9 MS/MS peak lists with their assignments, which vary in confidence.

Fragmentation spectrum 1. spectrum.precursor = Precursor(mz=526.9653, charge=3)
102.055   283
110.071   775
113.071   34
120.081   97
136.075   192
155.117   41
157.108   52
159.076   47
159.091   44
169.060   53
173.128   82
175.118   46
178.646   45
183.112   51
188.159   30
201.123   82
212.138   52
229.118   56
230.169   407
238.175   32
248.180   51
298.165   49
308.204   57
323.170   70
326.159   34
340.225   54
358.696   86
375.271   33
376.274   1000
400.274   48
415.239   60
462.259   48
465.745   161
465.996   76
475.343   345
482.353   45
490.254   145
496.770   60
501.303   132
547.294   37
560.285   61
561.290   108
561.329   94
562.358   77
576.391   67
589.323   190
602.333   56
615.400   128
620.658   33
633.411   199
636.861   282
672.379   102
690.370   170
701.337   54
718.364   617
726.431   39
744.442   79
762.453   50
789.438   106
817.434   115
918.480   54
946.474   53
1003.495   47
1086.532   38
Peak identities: y1 +K(tmt) at 376.274, y2 +V at 475.343, y2^2+ at 238.175, y3 +T at 576.391, y4 +G at 633.411, y5 +E at 762.453, b3 +RWF at 490.254, b4 +V at 589.323, b5 +E at 718.364, b6 +V at 817.434, b7 +E at 946.474, b8 +G at 1003.495, y4-H2O at 615.400, y4-H2O^2+ at 308.204, y5-H2O at 744.442, b2-NH3 at 326.159, b5-NH3 at 701.337, b9-H2O at 1086.532, a3 at 462.259, a4 at 561.329, a5 at 690.370, a6 at 789.438, a7 at 918.480, int GT at 159.076, int TV-CO at 173.128, int TV-H2O at 183.112, int TV at 201.123, int VE at 229.118, imm E at 102.055, imm F at 120.081, imm W at 159.091, intact tag at 230.169
Sequence: RWFVEVEGTVK(tmt) (confident)

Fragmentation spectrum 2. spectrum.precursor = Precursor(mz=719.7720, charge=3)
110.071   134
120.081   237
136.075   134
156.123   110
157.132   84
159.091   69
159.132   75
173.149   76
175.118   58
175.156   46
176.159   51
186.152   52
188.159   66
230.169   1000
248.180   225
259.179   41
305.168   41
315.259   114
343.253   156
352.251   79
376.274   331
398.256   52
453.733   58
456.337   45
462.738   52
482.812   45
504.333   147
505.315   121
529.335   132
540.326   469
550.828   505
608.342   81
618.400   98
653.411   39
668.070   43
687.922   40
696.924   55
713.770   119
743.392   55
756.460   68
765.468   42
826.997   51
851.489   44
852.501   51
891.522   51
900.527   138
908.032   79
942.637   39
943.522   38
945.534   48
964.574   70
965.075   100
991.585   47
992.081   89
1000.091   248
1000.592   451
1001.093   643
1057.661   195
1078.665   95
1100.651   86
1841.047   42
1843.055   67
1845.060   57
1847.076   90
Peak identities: none
Sequence: no peptide assigned

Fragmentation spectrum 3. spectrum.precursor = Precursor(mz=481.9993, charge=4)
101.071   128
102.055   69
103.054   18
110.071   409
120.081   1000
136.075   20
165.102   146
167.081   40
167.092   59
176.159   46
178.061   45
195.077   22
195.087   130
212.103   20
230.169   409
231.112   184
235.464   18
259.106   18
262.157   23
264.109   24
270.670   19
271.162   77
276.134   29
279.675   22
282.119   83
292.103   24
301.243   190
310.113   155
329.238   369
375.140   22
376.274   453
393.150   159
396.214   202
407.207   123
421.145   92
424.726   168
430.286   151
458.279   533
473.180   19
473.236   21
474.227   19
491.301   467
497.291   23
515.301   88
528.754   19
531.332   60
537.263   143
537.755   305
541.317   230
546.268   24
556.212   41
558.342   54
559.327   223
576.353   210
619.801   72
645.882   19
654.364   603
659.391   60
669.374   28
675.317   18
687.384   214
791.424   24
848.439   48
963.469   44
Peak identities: y1 +K(tmt) at 376.274, y2 +D at 491.301, y3 +Y at 654.364, y4 +H at 791.424, y4^2+ at 396.214, y5 +G at 848.439, y5^2+ at 424.726, y6 +N(deam) at 963.469, y7^2+ +Q at 546.268, y8^2+ +F at 619.801, b1 +(tmt)-V at 329.238, b2 +E at 458.279, b3 +T at 559.327, b4 +Q at 687.384, y6-H2O^2+ at 473.236, y7-H2O^2+ at 537.263, y7-NH3^2+ at 537.755, y9-NH3^2+ at 675.317, b3-H2O at 541.317, b4-H2O at 669.374, a1 at 301.243, a2 at 430.286, a3 at 531.332, a4 at 659.391, int GH-CO at 167.092, int GH at 195.087, int QF at 276.134, int N(deam)GH at 310.113, int N(deam)GHY at 473.180, imm Q at 101.071, imm E at 102.055, imm H at 110.071, imm F at 120.081, imm Y at 136.075, intact tag at 230.169
Sequence: (tmt)-VETQFQN(deam)GHYDK(tmt) (confident)

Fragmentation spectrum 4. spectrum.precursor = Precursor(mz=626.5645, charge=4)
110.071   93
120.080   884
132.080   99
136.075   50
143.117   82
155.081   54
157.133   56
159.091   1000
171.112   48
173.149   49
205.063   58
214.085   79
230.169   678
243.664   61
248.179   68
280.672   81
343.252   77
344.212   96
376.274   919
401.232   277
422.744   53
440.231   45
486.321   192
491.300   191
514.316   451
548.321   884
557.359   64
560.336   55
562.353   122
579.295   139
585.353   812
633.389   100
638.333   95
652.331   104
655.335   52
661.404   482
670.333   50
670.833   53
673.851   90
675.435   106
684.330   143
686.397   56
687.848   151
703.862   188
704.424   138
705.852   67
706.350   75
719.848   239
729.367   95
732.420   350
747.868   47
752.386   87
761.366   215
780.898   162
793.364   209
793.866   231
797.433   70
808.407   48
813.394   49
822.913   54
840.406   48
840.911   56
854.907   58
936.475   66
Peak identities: none
Sequence: no reliable match

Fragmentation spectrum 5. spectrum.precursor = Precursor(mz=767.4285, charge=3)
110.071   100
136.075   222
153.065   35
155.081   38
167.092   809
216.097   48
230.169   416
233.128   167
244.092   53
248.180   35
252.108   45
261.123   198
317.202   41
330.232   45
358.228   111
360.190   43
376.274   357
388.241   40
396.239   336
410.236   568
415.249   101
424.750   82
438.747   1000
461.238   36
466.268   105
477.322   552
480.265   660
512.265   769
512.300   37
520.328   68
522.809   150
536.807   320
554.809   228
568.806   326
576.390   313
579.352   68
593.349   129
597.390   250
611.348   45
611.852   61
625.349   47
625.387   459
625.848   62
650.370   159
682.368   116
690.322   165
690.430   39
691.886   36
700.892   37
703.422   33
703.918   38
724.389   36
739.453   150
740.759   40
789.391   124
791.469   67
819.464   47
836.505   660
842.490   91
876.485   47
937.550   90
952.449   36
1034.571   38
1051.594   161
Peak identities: y1 +K(tmt) at 376.274, y2 +T at 477.322, y3 +V at 576.390, y4 +Y at 739.453, y5 +P at 836.505, y6 +T at 937.550, y7 +N at 1051.594, b1 +(tmt)-Q at 358.228, b2 +G at 415.249, b3 +P at 512.300, b4 +L at 625.387, b5 +H(cam) at 819.464, b5^2+ at 410.236, b6 +G at 876.485, b6^2+ at 438.747, b7^2+ +M(ox) at 512.265, b8^2+ +L at 568.806, b9^2+ +I at 625.349, b10^2+ +N at 682.368, y7-NH3 at 1034.571, a1 at 330.232, a4 at 597.390, a5 at 791.469, int GP at 155.081, int NT at 216.097, int PY-CO at 233.128, int H(cam)G at 252.108, int PY at 261.123, int PYV at 360.190, int TPYV at 461.238, imm H at 110.071, imm Y at 136.075, intact tag at 230.169, b9^2+ isotope at 625.848
Sequence: (tmt)-QGPLH(cam)GM(ox)LINTPYVTK(tmt) (fairly confident)

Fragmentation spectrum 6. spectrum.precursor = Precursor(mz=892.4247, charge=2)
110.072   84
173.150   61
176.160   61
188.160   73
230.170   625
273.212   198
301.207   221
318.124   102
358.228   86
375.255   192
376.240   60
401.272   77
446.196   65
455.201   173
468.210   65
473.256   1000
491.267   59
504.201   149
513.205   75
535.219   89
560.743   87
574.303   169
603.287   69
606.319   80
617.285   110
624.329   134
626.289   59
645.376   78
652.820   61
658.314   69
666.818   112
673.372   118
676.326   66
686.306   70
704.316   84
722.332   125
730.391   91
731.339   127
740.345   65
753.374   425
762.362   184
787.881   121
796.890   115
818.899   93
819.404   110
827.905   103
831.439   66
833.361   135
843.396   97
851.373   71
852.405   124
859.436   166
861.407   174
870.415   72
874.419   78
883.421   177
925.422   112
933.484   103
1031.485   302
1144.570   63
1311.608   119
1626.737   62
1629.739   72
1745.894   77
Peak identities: y6 at 753.374, y8 +GD at 925.422, y12 at 1311.608, b1 +(tmt)-A at 301.207, b2 +G at 358.228, b3 +D at 473.256, b4 +T at 574.303, b5 +V at 673.372, b6 +G at 730.391, b7 +E at 859.436, b9 +GD at 1031.485, b10 +L at 1144.570, a1 at 273.212, a5 at 645.376, a7 at 831.439, p-H2O^2+ at 883.421, intact tag at 230.170
Sequence: (tmt)-AGDTVGEGDLLVELE with a calcium ion in place of two protons (+37.947 Da); the site is not settled (fairly confident)

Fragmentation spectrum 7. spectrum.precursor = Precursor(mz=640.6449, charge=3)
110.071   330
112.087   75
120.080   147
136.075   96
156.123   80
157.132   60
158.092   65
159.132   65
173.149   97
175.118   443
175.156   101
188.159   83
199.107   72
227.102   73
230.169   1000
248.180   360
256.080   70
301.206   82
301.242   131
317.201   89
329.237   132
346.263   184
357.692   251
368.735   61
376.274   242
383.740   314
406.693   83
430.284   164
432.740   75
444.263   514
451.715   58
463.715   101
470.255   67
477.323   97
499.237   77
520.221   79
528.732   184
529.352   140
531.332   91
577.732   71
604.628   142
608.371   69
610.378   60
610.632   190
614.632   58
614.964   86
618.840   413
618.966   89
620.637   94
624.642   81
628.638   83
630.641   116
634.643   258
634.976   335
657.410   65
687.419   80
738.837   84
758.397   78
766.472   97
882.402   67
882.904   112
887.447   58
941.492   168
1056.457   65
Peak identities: y1 +R at 175.118, y4 +FSK(tmt) at 766.472, y4^2+ at 383.740, y9^2+ at 738.837, b1 +(tmt)-V at 329.237, b2 +D at 444.263, b4 +WQ at 758.397, y1-NH3 at 158.092, y5-NH3^2+ at 432.740, a1 at 301.242, p-H2O^3+ at 634.643, p-NH3^3+ at 634.976, imm R-NH3 at 112.087, imm F at 120.080, intact tag at 230.169
Sequence: (tmt)-VDWQENDFSK(tmt)R with a calcium ion in place of two protons (+37.947 Da) (unlocalised) (fairly confident)

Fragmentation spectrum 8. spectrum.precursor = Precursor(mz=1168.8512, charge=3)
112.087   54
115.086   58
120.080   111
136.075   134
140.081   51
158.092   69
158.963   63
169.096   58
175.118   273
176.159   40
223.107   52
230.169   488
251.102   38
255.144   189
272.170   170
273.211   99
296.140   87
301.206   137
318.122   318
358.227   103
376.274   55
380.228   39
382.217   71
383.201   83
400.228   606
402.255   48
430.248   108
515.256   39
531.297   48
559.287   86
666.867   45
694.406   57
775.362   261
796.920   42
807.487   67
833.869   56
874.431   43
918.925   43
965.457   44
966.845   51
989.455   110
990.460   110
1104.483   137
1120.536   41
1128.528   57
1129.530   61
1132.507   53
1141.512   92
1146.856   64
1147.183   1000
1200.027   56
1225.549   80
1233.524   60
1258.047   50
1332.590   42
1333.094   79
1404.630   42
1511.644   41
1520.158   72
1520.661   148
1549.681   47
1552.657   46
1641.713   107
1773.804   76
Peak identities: y1 +R at 175.118, y2 +P at 272.170, y3 +Q at 400.228, y4 +D at 515.256, y9 at 1128.528, y11 +FE at 1404.630, b1 +(tmt)-A at 301.206, b2 +E at 430.248, b3 +E at 559.287, b5 +TD at 775.362, b6 +V at 874.431, b7 +D at 989.455, b8 +D at 1104.483, b9 +E at 1233.524, y1-NH3 at 158.092, y2-NH3 at 255.144, y3-H2O at 382.217, y3-NH3 at 383.201, a1 at 273.211, a2 at 402.255, a3 at 531.297, int SY-CO at 223.107, int SY at 251.102, imm R-NH3 at 112.087, imm F at 120.080, imm Y at 136.075, intact tag at 230.169, b7 isotope at 990.460, y9 isotope at 1129.530
Sequence: (tmt)-AEETDVDDEFERPTM(ox)SFESYLSYDQPR via the M+3 peak (fairly confident)

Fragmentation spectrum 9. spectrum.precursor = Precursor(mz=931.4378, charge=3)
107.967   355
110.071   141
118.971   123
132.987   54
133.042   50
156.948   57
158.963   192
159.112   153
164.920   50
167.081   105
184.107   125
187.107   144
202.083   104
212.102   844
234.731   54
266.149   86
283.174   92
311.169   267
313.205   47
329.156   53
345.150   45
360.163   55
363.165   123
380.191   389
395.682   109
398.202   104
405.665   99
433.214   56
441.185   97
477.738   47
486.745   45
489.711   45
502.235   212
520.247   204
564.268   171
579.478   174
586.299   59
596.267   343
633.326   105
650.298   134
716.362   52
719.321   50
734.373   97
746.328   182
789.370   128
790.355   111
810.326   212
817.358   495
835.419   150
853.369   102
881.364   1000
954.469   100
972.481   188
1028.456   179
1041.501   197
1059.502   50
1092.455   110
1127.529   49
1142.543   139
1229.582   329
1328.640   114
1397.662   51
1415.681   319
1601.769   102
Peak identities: y5 at 433.214, y6 +S at 520.247, y7 +I at 633.326, y8 +T at 734.373, y9 +T at 835.419, y10 +H at 972.481, y10^2+ at 486.745, y11 +S(-h2o) at 1041.501, y12 +T at 1142.543, y13 +S at 1229.582, y14 +V at 1328.640, y15 +S at 1415.681, y17 +SV at 1601.769, b4 at 650.298, b5 +C(cam) at 810.326, b6 +A at 881.364, b8 +PN at 1092.455, y6-H2O at 502.235, y8-H2O at 716.362, y10-H2O at 954.469, y10-H2O^2+ at 477.738, y15-H2O at 1397.662, y23-H2O^2+ at 1127.529, b4-CH4SO at 586.299, b5-CH4SO at 746.328, b8-CH4SO at 1028.456, a6 at 853.369, int VS-CO at 159.112, int PN-CO at 184.107, int VS at 187.107, int SGG at 202.083, int PN at 212.102, int PNV at 311.169, int PNVS at 398.202, imm H at 110.071, imm C(cam) at 133.042
Sequence: (tmt)-M(ox)SGEC(cam)APNVSVSVSTS(-h2o)HTTISGGGSR (leaning); or (tmt)-M(ox)SGEC(cam)APNVSVSVST(-h2o)SHTTISGGGSR (doubtful)
These differ only in where the modification sits.

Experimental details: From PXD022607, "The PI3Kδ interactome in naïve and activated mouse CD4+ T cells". The sample material stems from Mus musculus. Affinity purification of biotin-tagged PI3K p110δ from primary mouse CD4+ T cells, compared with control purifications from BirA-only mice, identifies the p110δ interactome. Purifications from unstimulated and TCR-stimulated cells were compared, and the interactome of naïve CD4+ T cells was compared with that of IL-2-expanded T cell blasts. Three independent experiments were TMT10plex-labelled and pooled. The sample: material: CD4+ T cell blasts; extract: streptavidin affinity purification; mixed: p110δ-AviTag vs control pull-down, unstimulated vs TCR-stimulated. Digestion was done with trypsin. Instrument = Q Exactive Plus; fragmentation = HCD.